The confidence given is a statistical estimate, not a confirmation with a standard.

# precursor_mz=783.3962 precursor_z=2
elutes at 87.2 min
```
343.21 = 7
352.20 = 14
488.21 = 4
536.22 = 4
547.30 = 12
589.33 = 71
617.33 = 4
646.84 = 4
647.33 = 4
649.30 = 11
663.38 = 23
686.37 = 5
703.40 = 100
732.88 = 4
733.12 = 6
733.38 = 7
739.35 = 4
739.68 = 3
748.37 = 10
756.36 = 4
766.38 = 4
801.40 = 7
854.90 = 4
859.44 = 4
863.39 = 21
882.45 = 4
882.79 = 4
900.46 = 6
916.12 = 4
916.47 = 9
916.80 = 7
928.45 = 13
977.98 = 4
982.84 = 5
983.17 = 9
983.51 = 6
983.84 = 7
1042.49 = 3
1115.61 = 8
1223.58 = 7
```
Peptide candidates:
- AAMDFLVDFGRPAR (prob. 99%)
Formula: C70H108N20O19S; Bonds covered: 7 of 13; Precursor neutral mass: 1564.778 Da
Explained peaks:
  343.21 y3
  536.22 b5
  589.33 y10++
  646.84 y11++
  647.33 y11++ isotope
  649.30 b6
  686.37 y6-NH3
  703.40 y6
  748.37 b7
  801.40 y7-NH3
  863.39 b8
  900.46 y8-NH3
  1223.58 b11

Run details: Proteins were subjected to digestion with trypsin. The mass spectrometer used was LTQ Orbitrap Velos, with CID as the fragmentation method.